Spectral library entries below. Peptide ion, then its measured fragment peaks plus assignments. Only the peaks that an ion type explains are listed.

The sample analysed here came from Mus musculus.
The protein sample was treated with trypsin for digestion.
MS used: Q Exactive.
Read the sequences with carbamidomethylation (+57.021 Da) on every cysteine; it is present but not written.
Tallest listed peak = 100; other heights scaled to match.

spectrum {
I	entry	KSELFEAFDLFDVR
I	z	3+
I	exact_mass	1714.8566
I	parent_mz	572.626
m/e  rel. int.  Annotation
120.0807  100  immonium F
274.1865  92  y2
536.2837  38  y4
649.3678  34  y5
764.3991  32  y6
175.1188  26  y1
805.4114  19  b7
389.2137  16  y3
201.1225  15  int. DL-CO
458.2592  7  b4
263.1023  6  int. FD
229.1182  5  int. DL
257.1626  4  y2-NH3
372.1865  4  y3-NH3
}
Probability: 99%

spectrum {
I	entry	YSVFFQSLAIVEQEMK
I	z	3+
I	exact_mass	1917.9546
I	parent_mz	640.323
m/e  rel. int.  Annotation
120.0807  100  immonium F
763.3672  85  y6
136.0757  80  immonium Y
664.2983  55  y5
876.4512  50  y7
535.2537  47  y4
947.4846  38  y8
332.1599  23  b3-H2O
129.1022  22  y1-H2O
278.1530  22  y2
251.1026  20  b2
240.0988  17  int. EQ-H2O
147.1125  16  y1
518.2284  14  y4-NH3
223.1087  13  a2
276.1357  12  int. FQ
258.1086  11  int. EQ
}
Probability: 99%

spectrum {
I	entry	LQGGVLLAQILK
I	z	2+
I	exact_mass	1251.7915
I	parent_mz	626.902
m/e  rel. int.  Annotation
1011.6500  100  y10
798.5412  57  y7
242.1496  51  b2
572.3750  40  y5
685.4601  39  y6
225.1231  32  b2-NH3
313.1871  24  int. LAQ
426.2705  20  int. LLAQ
147.1121  19  y1
260.1959  18  y2
129.1015  18  y1-H2O
327.2016  18  int. GGVL
551.3177  18  b6-NH3
501.3385  10  y4
438.2339  9  b5-NH3
373.2801  8  y3
}
Probability: 99%

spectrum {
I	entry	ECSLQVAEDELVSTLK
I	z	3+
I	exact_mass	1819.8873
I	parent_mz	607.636
m/e  rel. int.  Annotation
547.3445  100  y5
448.2759  99  y4
904.4922  84  y8
618.2548  81  b5
359.1022  62  b3-H2O
472.1859  61  b4-H2O
147.1123  59  y1
130.0851  44  y1-NH3
717.3197  32  b6
699.3116  26  b6-H2O
260.1964  24  y2
361.2437  22  y3
}
Probability: 99%